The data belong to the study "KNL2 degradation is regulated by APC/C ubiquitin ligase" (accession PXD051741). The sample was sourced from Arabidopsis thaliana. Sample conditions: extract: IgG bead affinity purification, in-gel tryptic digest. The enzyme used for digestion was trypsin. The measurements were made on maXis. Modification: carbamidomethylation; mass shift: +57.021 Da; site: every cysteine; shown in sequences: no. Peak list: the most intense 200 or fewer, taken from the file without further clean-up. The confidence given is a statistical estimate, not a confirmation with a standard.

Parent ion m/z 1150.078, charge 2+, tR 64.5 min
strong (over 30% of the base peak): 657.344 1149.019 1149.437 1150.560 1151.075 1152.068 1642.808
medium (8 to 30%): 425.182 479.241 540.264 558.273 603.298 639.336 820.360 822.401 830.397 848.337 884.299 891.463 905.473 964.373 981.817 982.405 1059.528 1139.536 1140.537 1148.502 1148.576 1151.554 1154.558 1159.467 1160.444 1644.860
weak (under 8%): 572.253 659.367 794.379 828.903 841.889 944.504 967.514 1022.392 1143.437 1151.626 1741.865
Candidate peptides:
  ETVVEVPNVSWN[+0.9840]DIGGLENVK | 90%
Monoisotopic mass: 2298.1380 Da; Backbone bonds with an ion: 6 of 20; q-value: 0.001; Measured neutral mass: 2298.141 Da
Fragment annotation: y(15) 1642.81 | b(6) 657.34 | b(6)-H2O 639.34 | b(5) 558.27 | b(5)-H2O 540.26 | y(10) 1059.53 | y(6) 659.37 | y(16) 1741.87 | b(9) 967.51 | y(9) 944.50